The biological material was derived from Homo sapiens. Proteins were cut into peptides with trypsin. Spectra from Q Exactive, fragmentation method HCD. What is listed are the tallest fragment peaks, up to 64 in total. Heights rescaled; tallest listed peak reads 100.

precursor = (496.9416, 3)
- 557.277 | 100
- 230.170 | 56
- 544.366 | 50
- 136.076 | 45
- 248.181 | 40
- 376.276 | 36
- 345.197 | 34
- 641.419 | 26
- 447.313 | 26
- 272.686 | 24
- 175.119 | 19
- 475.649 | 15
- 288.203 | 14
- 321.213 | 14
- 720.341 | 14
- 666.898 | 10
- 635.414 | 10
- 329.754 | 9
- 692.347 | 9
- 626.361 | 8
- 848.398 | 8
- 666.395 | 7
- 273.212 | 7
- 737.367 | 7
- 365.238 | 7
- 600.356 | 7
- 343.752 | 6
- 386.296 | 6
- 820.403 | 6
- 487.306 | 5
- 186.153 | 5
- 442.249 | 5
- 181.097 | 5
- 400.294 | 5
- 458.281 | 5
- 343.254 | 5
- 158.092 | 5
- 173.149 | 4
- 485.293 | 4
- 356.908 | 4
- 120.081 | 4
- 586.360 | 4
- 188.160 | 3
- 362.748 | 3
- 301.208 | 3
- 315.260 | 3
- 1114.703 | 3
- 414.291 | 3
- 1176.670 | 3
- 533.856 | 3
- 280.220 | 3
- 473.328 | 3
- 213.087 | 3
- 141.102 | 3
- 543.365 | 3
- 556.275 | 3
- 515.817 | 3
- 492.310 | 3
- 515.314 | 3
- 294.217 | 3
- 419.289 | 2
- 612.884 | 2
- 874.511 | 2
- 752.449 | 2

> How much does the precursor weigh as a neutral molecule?
(m/z − 1.00728) × 3 = 1487.803 Da.

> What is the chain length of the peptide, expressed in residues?
It contains 9 residues.

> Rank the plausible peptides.
1. (tmt)-DPDYQPPAK(tmt), probability 0.99

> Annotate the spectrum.
136.076 immonium Y, 213.087 int(PD), 230.170 tag ion, 272.686 y3(2+), 321.213 y4(2+), 345.197 b1, 376.276 y1, 442.249 b2, 447.313 y2, 544.366 y3, 557.277 b3, 641.419 y4, 692.347 a4, 720.341 b4, 752.449 y5-NH3, 820.403 a5, 848.398 b5

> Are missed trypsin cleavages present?
No.

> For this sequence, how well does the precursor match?
Since the calculated m/z is 496.9415, the error works out to +0.3 ppm.

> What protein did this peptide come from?
Transcriptional repressor CTCF (CTCF, P49711), residues 194 to 202.